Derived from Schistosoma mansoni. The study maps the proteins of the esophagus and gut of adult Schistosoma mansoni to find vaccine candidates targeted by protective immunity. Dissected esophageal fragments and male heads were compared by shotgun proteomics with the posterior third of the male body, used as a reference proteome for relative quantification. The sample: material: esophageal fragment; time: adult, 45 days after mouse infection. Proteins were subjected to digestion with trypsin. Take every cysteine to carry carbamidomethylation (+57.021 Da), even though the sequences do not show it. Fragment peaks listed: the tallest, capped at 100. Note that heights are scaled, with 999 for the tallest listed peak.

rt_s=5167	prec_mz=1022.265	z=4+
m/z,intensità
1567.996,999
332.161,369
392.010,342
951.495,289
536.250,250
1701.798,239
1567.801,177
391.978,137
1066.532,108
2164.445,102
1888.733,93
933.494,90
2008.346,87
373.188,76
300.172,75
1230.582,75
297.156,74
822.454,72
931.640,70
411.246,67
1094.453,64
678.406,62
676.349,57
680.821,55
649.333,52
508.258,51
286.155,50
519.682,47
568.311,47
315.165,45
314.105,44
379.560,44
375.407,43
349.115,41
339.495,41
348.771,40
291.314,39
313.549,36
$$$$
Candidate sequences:
- YSVWIGGSILASLSTFQQM(ox)WISKQEYDESGPGIVHR - 0.60
Precursor neutral mass: 4085.031 Da
Peak labels: 332.16 [b3-H2O]; 951.50 [y9]; 536.25 [b4]; 1701.80 [y15]; 1066.53 [y10]; 933.49 [y9-H2O]; 373.19 [int SVW]; 822.45 [y8]; 411.25 [y3]; 678.41 [y6]; 649.33 [b5]; 508.26 [a4]; 315.17 [int IGGS]